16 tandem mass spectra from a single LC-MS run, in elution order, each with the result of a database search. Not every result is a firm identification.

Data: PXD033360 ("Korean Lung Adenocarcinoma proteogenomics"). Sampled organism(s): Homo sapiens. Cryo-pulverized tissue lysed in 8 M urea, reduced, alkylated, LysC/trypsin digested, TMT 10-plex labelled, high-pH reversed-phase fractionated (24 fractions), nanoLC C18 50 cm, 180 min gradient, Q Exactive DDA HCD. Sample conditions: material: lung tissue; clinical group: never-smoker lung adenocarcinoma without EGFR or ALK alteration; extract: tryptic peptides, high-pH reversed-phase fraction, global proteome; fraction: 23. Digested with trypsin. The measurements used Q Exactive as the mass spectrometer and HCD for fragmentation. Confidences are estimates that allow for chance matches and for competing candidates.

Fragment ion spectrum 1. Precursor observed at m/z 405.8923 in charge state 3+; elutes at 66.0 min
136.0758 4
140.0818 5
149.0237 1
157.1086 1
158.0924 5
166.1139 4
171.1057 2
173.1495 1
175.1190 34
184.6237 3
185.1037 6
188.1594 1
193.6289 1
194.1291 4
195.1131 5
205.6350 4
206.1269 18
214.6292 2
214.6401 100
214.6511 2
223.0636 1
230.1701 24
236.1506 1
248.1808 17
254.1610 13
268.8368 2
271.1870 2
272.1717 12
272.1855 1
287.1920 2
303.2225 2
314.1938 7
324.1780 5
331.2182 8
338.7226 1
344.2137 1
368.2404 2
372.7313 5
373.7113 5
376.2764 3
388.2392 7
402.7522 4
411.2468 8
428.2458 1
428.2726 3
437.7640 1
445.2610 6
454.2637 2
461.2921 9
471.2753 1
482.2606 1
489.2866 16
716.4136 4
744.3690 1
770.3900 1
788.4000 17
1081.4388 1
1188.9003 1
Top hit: [TMT6plex]-TGTPSDPRR [0.98]
Intensity explained: 69%
Neutral mass: 1214.655 Da
Annotated peaks: {"y3²⁺": 214.6401, "y1": 175.1190, "cleaved tag": 230.1701, "y3-NH3²⁺": 206.1269, "b6": 788.4000, "b3": 489.2866, "int. PR": 254.1610, "a3": 461.2921, "b1": 331.2182, "y3-NH3": 411.2468, "y2-NH3": 314.1938, "b2": 388.2392, "y1-NH3": 158.0924, "y2²⁺": 166.1139, "y3": 428.2726, "a1": 303.2225, "b6-H2O": 770.3900, "y1-H2O": 157.1086, "b3-H2O": 471.2753}

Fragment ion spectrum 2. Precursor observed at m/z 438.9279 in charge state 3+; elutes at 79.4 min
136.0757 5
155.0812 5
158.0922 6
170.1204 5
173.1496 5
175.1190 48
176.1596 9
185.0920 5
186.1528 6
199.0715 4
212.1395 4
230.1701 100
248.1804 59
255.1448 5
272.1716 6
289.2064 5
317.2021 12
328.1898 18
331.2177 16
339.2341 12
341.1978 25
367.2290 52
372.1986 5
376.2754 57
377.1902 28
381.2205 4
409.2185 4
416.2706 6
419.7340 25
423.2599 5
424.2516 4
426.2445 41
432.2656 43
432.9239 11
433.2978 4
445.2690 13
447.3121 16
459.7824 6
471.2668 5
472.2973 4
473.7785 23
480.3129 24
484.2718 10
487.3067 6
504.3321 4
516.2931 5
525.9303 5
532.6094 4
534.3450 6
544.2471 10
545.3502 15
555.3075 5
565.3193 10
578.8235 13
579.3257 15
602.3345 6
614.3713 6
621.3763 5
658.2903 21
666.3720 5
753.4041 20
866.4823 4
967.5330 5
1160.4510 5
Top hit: [TMT6plex]-TTLSTRGPPR [0.95]
Intensity explained: 42%
Neutral mass: 1313.762 Da
Annotated peaks: {"cleaved tag": 230.1701, "y1": 175.1190, "b2": 432.2656, "y4": 426.2445, "b7²⁺": 473.7785, "y7-NH3": 753.4041, "b1": 331.2177, "b3": 545.3502, "b6²⁺": 445.2690, "precursor-H2O³⁺": 432.9239, "y9-NH3²⁺": 484.2718, "y5-NH3": 565.3193, "y2": 272.1716, "y1-NH3": 158.0922, "b4-H2O": 614.3713, "y2-NH3": 255.1448, "y6-NH3": 666.3720, "y9-NH3": 967.5330, "y4-NH3": 409.2185, "y8-NH3": 866.4823}

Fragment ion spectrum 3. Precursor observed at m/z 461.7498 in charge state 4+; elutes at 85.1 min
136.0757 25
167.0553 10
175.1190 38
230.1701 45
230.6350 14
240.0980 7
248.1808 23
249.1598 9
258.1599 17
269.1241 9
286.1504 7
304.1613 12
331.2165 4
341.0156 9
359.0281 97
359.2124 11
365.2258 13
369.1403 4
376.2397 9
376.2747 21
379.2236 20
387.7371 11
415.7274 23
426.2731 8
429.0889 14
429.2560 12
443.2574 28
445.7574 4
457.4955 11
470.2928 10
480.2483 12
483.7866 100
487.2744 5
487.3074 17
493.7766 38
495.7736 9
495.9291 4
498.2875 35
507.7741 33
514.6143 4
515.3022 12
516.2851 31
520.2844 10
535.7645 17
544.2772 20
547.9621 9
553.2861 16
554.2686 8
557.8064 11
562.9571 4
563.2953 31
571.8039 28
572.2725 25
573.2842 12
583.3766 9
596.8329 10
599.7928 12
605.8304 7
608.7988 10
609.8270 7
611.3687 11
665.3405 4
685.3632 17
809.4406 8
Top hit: [TMT6plex]-ERLEQEQLERER [0.98]
Intensity explained: 44%
Neutral mass: 1842.970 Da
Annotated peaks: {"cleaved tag": 230.1701, "y1": 175.1190, "b2-NH3": 498.2875, "b6²⁺": 507.7741, "b7-NH3²⁺": 563.2953, "b7²⁺": 571.8039, "b5²⁺": 443.2574, "y4-NH3": 572.2725, "y6²⁺": 415.7274, "y8²⁺": 544.2772, "b4²⁺": 379.2236, "y8-NH3²⁺": 535.7645, "b2²⁺": 258.1599, "y5-NH3": 685.3632, "y3²⁺": 230.6350, "y9-H2O²⁺": 599.7928, "y2": 304.1613, "y7²⁺": 480.2483, "b1": 359.2124, "b3-NH3": 611.3687, "precursor-NH3⁴⁺": 457.4955, "y9²⁺": 608.7988, "y2-H2O": 286.1504, "y10²⁺": 665.3405, "a1": 331.2165, "y11³⁺": 495.9291}

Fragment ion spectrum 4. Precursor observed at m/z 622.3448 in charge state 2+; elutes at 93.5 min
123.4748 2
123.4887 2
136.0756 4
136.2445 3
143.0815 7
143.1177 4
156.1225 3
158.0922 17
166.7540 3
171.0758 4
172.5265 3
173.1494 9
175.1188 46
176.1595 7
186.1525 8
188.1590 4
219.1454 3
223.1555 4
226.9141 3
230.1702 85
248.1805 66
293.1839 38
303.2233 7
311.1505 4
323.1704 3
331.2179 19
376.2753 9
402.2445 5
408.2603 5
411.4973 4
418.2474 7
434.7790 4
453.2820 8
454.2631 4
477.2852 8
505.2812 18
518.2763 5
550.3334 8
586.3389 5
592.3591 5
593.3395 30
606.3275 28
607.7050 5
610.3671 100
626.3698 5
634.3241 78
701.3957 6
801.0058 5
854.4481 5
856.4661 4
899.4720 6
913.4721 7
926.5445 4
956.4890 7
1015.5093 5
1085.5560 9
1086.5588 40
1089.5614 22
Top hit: [TMT6plex]-TSSEPPAGLR [0.99]
Intensity explained: 57%
Neutral mass: 1242.675 Da
Annotated peaks: {"y6": 610.3671, "cleaved tag": 230.1702, "b4": 634.3241, "y1": 175.1188, "y6-NH3": 593.3395, "a4": 606.3275, "b1": 331.2179, "b3": 505.2812, "y1-NH3": 158.0922, "a3": 477.2852, "a1": 303.2233, "y9": 913.4721, "b8": 956.4890, "b2": 418.2474, "b7": 899.4720, "int. PPAG": 323.1704}

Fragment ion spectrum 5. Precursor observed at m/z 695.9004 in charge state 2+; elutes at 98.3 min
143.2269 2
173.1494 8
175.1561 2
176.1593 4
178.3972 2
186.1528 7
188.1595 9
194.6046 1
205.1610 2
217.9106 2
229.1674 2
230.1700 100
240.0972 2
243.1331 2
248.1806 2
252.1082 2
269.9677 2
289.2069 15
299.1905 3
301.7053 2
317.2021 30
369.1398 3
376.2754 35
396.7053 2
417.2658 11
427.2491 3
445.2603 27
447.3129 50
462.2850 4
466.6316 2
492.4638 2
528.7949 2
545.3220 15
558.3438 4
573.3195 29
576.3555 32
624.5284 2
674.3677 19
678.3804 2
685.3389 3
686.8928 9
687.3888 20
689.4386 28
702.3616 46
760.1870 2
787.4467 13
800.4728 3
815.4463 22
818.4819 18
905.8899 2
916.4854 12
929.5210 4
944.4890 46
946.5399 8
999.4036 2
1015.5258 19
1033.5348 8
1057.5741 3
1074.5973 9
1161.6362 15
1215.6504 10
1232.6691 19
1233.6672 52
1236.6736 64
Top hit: [TMT6plex]-SQQELEAK[TMT6plex] [0.99]
Intensity explained: 71%
Neutral mass: 1389.786 Da
Annotated peaks: {"cleaved tag": 230.1700, "y2": 447.3129, "b6": 944.4890, "b4": 702.3616, "y1": 376.2754, "y3": 576.3555, "b1": 317.2021, "b3": 573.3195, "y4": 689.4386, "b2": 445.2603, "b5": 815.4463, "precursor-NH3²⁺": 687.3888, "a4": 674.3677, "b7": 1015.5258, "y5": 818.4819, "a1": 289.2069, "a3": 545.3220, "a5": 787.4467, "a2": 417.2658, "y7": 1074.5973, "precursor-H2O²⁺": 686.8928, "y6": 946.5399, "y6-NH3": 929.5210, "y3-H2O": 558.3438, "b2-H2O": 427.2491, "y7-NH3": 1057.5741, "b4-NH3": 685.3389, "y5-H2O": 800.4728, "y7-H2O²⁺": 528.7949, "int. EL": 243.1331}

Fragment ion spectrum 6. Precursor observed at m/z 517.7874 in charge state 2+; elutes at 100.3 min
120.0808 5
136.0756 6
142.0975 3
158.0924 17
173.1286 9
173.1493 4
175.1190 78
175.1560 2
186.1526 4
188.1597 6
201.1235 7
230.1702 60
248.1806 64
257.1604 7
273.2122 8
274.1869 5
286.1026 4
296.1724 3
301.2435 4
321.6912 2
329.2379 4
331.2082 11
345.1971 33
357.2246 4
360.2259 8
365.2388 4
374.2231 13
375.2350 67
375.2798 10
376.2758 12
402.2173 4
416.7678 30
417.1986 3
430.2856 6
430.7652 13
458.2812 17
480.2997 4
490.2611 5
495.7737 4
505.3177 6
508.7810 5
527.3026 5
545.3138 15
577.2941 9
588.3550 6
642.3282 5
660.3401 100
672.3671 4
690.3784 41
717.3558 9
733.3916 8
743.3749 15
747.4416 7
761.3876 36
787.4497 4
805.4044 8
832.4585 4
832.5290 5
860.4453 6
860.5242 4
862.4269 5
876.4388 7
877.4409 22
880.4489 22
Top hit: [TMT6plex]-DLSDTVR [0.99]
Intensity explained: 62%
Neutral mass: 1033.560 Da
Annotated peaks: {"b4": 660.3401, "y1": 175.1190, "y3": 375.2350, "cleaved tag": 230.1702, "y6": 690.3784, "b5": 761.3876, "b1": 345.1971, "b2": 458.2812, "y1-NH3": 158.0924, "b5-H2O": 743.3749, "b3": 545.3138, "int. LS-CO": 173.1286, "y5": 577.2941, "a5": 733.3916, "int. LS": 201.1235, "y2-NH3": 257.1604, "a2": 430.2856, "precursor-H2O²⁺": 508.7810, "b4-H2O": 642.3282, "y2": 274.1869, "y4": 490.2611, "b3-H2O": 527.3026, "y6-H2O": 672.3671, "y3-H2O": 357.2246, "int. LSDT": 417.1986}

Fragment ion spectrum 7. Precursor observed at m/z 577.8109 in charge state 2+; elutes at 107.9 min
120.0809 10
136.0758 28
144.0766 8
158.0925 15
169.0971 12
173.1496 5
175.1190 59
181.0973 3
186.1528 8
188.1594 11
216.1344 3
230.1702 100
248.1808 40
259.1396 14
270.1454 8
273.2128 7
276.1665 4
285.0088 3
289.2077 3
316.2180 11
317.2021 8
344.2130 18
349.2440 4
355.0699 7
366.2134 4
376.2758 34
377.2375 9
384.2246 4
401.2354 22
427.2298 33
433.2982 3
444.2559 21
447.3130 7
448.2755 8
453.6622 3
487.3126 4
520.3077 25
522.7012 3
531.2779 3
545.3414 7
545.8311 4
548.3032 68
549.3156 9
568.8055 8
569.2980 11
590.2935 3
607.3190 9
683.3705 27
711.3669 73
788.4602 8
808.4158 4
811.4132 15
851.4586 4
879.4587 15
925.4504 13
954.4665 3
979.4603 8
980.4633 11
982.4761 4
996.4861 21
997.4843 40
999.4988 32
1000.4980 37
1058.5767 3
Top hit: [TMT6plex]-NGFYPATR [0.99]
Intensity explained: 62%
Neutral mass: 1153.607 Da
Annotated peaks: {"cleaved tag": 230.1702, "b4": 711.3669, "b3": 548.3032, "y1": 175.1190, "y4-NH3": 427.2298, "Imm-Y": 136.0758, "a4": 683.3705, "a3": 520.3077, "b2": 401.2354, "y4": 444.2559, "b1": 344.2130, "y1-NH3": 158.0925, "b6": 879.4587, "y7": 811.4132, "y2-NH3": 259.1396, "int. PA": 169.0971, "a1": 316.2180, "precursor-NH3²⁺": 569.2980, "Imm-F": 120.0809, "y5": 607.3190, "precursor-H2O²⁺": 568.8055, "int. PAT": 270.1454, "b5": 808.4158, "a6": 851.4586, "y2": 276.1665, "y5-NH3": 590.2935, "b3-NH3": 531.2779}

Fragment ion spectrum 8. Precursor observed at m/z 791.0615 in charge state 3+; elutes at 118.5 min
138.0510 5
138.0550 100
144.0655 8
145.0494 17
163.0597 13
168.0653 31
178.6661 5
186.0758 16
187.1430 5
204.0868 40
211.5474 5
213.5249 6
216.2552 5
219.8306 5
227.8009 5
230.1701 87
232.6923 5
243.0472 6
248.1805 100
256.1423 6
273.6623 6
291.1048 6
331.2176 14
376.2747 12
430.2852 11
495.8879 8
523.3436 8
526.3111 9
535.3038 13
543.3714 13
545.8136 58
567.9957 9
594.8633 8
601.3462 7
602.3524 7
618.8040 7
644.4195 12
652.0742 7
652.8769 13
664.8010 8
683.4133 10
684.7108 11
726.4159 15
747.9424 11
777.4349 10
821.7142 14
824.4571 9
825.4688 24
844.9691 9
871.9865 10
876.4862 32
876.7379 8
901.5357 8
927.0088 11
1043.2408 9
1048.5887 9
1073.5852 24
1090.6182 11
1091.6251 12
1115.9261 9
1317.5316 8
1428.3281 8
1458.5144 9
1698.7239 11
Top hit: no reliable match
Neutral mass: 2370.163 Da

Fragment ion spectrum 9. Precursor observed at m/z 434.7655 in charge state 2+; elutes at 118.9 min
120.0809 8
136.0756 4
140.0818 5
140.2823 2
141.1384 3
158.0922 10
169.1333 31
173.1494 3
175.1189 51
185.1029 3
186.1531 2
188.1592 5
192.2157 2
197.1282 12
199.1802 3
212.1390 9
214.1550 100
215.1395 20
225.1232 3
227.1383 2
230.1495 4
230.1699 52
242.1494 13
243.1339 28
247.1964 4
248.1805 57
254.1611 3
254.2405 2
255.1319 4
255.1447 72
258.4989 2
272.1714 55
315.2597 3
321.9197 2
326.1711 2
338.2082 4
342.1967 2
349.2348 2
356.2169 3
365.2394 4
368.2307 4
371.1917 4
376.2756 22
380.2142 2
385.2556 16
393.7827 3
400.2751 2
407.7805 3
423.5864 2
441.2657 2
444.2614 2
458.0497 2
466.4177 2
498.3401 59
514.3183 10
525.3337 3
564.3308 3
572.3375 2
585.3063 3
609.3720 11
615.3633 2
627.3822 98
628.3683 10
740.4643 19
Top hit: unknown
Neutral mass: 867.516 Da

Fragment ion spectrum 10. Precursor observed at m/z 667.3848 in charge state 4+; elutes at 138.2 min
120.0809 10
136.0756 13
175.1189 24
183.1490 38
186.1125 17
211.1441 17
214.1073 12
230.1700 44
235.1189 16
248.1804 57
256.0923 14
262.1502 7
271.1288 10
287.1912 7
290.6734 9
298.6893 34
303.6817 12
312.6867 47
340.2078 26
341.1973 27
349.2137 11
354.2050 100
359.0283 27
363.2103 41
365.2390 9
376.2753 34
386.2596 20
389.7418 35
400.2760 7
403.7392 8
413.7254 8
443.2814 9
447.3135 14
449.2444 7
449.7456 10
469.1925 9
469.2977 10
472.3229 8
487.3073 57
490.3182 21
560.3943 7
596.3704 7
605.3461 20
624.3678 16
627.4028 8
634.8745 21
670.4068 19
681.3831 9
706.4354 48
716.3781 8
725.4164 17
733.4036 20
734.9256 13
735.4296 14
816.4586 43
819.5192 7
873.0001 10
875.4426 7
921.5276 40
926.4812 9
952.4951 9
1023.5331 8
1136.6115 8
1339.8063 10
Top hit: no peptide assigned
Neutral mass: 2665.510 Da

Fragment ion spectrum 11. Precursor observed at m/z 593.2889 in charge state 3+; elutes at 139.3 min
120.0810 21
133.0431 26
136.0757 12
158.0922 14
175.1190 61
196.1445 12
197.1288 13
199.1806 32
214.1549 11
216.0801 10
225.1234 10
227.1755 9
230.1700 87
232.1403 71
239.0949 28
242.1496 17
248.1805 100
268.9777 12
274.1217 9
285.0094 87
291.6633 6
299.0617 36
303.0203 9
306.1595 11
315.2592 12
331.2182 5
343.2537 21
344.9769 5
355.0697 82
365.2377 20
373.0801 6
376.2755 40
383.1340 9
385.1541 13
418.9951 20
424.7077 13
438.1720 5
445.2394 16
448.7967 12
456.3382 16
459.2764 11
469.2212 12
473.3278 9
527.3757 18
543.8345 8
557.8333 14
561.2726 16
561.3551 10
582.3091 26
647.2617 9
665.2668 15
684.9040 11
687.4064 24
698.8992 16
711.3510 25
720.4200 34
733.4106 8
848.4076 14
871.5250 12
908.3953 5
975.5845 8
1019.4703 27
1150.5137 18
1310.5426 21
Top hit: not identified
Neutral mass: 1776.845 Da

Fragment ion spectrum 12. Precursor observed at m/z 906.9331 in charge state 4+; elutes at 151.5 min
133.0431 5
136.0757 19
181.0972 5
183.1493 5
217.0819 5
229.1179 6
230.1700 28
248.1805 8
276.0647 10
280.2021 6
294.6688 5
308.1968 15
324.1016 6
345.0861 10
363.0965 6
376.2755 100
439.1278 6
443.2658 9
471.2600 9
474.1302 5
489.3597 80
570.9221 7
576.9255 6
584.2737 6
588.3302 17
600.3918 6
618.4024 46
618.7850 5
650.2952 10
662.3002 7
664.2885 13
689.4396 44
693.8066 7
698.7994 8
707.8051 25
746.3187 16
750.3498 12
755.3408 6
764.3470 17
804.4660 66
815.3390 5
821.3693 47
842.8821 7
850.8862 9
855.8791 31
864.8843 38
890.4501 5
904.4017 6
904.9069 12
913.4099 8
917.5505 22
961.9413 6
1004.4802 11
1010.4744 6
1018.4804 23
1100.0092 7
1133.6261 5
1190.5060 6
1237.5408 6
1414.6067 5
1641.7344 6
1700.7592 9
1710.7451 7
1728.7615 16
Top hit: no peptide assigned
Neutral mass: 3623.703 Da

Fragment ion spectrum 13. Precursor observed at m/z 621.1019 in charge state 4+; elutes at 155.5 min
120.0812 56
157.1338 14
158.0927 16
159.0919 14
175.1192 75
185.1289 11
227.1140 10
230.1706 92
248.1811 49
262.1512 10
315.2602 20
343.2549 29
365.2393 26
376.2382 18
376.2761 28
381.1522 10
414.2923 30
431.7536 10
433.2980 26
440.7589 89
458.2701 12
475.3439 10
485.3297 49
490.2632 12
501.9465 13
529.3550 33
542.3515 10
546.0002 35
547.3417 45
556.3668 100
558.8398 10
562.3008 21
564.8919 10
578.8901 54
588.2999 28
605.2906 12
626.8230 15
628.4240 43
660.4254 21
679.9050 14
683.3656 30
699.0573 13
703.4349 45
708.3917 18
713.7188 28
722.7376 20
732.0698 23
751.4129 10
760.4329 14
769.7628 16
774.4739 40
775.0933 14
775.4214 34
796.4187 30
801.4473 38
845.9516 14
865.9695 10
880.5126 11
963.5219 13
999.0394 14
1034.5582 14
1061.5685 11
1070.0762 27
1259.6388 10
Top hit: none found
Neutral mass: 2480.378 Da

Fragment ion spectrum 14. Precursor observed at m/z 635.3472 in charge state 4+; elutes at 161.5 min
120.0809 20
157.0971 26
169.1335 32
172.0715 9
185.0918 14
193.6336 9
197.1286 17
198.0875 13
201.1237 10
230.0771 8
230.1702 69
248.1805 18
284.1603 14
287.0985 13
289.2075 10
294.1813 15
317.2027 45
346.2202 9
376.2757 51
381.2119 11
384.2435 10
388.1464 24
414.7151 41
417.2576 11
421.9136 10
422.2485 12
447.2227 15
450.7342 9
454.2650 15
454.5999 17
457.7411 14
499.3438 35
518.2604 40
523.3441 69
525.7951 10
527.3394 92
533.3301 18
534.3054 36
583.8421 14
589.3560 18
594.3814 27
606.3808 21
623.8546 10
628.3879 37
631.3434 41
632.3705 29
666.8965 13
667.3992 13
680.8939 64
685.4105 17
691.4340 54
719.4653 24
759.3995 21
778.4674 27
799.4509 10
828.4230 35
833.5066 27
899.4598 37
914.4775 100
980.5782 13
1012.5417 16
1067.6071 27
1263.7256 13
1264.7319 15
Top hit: [TMT6plex]-SPITGNDLSPPVSFNLM[Oxidation]FK[TMT6plex] [0.90]
Intensity explained: 49%
Neutral mass: 2537.360 Da
Annotated peaks: {"b7": 914.4775, "b3": 527.3394, "cleaved tag": 230.1702, "y2": 523.3441, "y1": 376.2757, "b1": 317.2027, "b4": 628.3879, "a3": 499.3438, "y7-CH4SO": 1067.6071, "y5-CH4SO": 833.5066, "int. TGND": 388.1464, "y4-CH4SO": 719.4653, "y3-CH4SO": 606.3808, "Imm-F": 120.0809, "b5": 685.4105, "int. PPV": 294.1813, "y9-CH4SO iso1": 1264.7319, "int. PVS": 284.1603, "y9-CH4SO": 1263.7256, "b5-H2O": 667.3992, "y6-CH4SO": 980.5782, "int. GND": 287.0985, "int. SPPV": 381.2119, "a1": 289.2075, "b6": 799.4509}

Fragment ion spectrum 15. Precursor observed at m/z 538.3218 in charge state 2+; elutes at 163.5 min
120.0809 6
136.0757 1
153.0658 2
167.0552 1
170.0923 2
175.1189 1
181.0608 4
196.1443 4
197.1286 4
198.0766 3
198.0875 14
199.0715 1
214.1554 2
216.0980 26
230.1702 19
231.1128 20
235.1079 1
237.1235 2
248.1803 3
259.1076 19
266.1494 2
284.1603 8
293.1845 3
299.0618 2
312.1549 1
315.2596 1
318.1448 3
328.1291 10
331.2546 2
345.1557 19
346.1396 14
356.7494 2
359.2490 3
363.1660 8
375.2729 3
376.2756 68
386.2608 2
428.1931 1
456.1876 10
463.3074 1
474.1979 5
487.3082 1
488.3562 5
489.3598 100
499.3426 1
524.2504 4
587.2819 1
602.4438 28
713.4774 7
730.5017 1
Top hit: [Acetyl]-M[Oxidation]VGQILK[TMT6plex] [0.35]
Neutral mass: 1074.629 Da
Annotated peaks: {"y2": 489.3598, "y1": 376.2756, "y3": 602.4438, "cleaved tag": 230.1702, "b3": 346.1396, "b4-H2O": 456.1876, "b3-H2O": 328.1291, "y4-NH3": 713.4774, "b4": 474.1979, "a3": 318.1448, "y1-NH3": 359.2490, "b5": 587.2819, "y4": 730.5017}

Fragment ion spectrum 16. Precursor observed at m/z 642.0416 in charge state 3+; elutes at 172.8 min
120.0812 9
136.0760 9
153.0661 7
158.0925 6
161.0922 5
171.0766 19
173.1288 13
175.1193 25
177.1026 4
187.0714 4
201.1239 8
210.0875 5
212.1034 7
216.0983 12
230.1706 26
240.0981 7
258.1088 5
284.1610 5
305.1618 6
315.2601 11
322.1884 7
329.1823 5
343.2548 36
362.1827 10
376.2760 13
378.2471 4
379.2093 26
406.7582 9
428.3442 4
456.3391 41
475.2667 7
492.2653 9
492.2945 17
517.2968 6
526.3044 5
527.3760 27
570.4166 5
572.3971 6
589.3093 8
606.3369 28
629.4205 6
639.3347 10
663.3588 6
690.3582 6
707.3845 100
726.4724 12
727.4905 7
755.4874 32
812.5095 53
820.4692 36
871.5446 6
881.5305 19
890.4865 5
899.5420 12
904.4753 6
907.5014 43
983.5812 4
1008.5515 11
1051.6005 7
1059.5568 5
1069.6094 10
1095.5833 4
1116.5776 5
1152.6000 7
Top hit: [TMT6plex]-FDFPVSYLPGPVK[TMT6plex] [0.60]; [TMT6plex]-LLQAPELETRVQAAR [0.05]
Neutral mass: 1923.103 Da
Annotated peaks, taking the likeliest candidate: {"cleaved tag": 230.1706, "y1": 376.2760, "y5": 726.4724, "b3": 639.3347, "Imm-F": 120.0812, "Imm-Y": 136.0760, "b2": 492.2653, "y3": 572.3971, "y4": 629.4205, "b6-H2O": 904.4753}